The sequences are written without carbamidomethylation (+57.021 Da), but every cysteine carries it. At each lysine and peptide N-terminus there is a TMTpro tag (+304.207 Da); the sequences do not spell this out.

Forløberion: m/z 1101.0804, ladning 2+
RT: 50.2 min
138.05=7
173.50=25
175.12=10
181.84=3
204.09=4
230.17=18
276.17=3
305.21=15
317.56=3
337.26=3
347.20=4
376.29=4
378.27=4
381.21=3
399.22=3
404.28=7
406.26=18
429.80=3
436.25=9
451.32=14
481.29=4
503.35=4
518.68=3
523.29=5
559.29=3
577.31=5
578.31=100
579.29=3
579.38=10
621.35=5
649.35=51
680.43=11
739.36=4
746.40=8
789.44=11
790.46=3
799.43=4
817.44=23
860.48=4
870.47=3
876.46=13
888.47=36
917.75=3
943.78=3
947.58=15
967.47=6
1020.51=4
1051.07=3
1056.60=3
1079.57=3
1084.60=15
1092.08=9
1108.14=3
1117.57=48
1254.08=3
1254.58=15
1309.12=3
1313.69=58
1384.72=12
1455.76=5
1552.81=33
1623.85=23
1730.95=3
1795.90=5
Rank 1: TGDAPAAPVPGSPSITMATR
Confidence: confident
Elemental formula: C88[13C]7H158N24[15N]2O31S | Calculated monoisotopic mass: 2200.1483 Da | Error: -0.9 ppm | Share of listed intensity explained: 73% | Bond coverage: 13 of 19 | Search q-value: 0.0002 | Organism: Rattus norvegicus | Precursor neutral mass: 2200.146 Da | Residues whose order the peaks leave open: G2-D3, P8-V9, G11-S12, P13-I15, T16-M17
Peaks accounted for: {"175.12": "y1", "276.17": "y2", "305.21": "whole tag", "347.20": "y3", "378.27": "a1", "399.22": "internal-PSIT", "406.26": "b1", "436.25": "internal-PAAPV", "559.29": "y11^2", "578.31": "b3", "579.29": "y5", "621.35": "a4", "649.35": "b4", "746.40": "b5", "789.44": "a6", "799.43": "b6-H2O", "817.44": "b6", "860.48": "a7", "870.47": "b7-H2O", "876.46": "y8", "888.47": "b7", "1020.51": "y10", "1056.60": "a9", "1084.60": "b9", "1092.08": "precursor-H2O^2", "1117.57": "y11", "1313.69": "y13", "1384.72": "y14", "1455.76": "y15", "1552.81": "y16", "1623.85": "y17", "1795.90": "y19"}

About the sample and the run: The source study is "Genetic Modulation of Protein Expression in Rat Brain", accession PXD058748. Taxon: Rattus norvegicus. Sample details: material: whole brain. enzyme=trypsin. The instrument in this experiment was Orbitrap Fusion; ions were fragmented by HCD.